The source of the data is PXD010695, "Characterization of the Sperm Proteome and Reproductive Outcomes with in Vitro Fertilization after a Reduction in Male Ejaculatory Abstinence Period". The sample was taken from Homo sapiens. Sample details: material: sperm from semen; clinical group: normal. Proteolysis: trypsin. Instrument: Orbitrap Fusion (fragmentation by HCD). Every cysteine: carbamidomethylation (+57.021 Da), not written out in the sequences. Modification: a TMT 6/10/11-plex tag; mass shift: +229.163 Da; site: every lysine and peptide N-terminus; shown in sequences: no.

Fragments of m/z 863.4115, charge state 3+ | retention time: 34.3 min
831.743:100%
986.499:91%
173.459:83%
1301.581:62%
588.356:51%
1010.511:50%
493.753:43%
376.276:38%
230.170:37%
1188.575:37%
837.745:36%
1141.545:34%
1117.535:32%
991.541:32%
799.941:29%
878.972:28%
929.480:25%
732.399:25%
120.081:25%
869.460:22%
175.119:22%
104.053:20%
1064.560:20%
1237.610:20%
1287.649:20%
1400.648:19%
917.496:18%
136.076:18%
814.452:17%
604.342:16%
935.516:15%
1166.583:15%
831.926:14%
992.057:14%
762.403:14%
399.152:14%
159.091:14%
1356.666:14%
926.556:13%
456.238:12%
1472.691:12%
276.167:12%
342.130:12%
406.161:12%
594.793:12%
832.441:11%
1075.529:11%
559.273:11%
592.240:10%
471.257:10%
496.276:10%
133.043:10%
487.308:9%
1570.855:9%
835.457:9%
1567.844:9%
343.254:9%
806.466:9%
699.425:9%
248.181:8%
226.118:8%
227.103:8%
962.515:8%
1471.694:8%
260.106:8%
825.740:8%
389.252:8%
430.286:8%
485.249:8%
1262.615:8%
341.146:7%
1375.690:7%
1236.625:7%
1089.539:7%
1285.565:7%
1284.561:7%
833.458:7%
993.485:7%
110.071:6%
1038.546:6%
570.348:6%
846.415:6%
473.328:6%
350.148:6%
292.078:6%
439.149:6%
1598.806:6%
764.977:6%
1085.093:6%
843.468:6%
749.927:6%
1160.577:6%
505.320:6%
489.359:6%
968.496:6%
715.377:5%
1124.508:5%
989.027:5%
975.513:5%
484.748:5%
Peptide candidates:
- SLGTPEDGMAVCMFMQNTLTR 0.99
Mods: only the fixed ones | Formula: C105[13C]4H179N28[15N]O35S4 | Mass error: +0.8 ppm | Cleavages seen: 16 of 20 | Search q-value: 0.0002 | Organism: Homo sapiens | Observed mass: 2587.213 Da
Interpreted peaks: 175.119 (y1+) | 276.167 (y2+) | 389.252 (y3+) | 604.342 (y5+) | 732.399 (y6+) | 1010.511 (y8+) | 1141.545 (y9+) | 1301.581 (y10+) | 1400.648 (y11+) | 1471.694 (y12+) | 430.286 (b2+) | 487.308 (b3+) | 588.356 (b4+) | 814.452 (b6+) | 929.480 (b7+) | 986.499 (b8+) | 1117.535 (b9+) | 1188.575 (b10+) | 1287.649 (b11+) | 715.377 (y6-NH3+) | 846.415 (y7-NH3+) | 993.485 (y8-NH3+) | 1284.561 (y10-NH3+) | 570.348 (b4-H2O+) | 968.496 (b8-H2O+) | 1089.539 (a9+) | 1160.577 (a10+) | 260.106 (int. GMA) | 342.130 (int. PED) | 399.152 (int. PEDG) | 439.149 (int. CMF) | 104.053 (immonium M) | 120.081 (immonium F) | 133.043 (immonium C(cam)) | 230.170 (tag ion) | 1285.565 (y10-NH3+ isotope) | 1472.691 (y12+ isotope)